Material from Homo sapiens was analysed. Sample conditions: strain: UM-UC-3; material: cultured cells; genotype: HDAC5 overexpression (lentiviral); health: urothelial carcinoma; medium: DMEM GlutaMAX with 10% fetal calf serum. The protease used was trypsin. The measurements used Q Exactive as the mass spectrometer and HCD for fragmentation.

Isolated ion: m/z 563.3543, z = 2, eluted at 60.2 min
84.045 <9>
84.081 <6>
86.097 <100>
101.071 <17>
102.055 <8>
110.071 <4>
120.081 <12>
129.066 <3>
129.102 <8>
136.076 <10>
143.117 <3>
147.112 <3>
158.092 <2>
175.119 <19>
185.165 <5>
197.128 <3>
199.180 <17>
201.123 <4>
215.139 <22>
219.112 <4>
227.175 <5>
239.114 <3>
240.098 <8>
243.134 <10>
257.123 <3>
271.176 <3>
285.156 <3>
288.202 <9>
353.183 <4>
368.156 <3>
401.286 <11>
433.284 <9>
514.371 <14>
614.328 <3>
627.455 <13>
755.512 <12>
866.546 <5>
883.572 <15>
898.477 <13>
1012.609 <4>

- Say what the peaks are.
  immonium E-H2O at 84.045, immonium L/I at 86.097, immonium Q at 101.071, immonium E at 102.055, y(1)-NH3 at 158.092, y(1) at 175.119, int(LL-CO) at 199.180, a(2) at 215.139, int(LL) at 227.175, b(2) at 243.134, int(QQ) at 257.123, y(2)-NH3 at 271.176, y(2) at 288.202, b(3)-H2O at 353.183, y(3) at 401.286, y(4) at 514.371, y(5) at 627.455, y(6) at 755.512, y(7)-NH3 at 866.546, y(7) at 883.572, y(8) at 1012.609

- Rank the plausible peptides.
  LEQQLLILR
Conf.: 0.99

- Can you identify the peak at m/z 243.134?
  At m/z 243.134: b(2), corresponding to the first 2 residues (LE), charge 1+.

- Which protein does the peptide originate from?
  Histone deacetylase 5 (HDAC5, Q9UQL6), residues 160 to 168.

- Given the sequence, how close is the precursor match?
  The theoretical value, m/z 563.3531, yields a relative error of +2.0 ppm.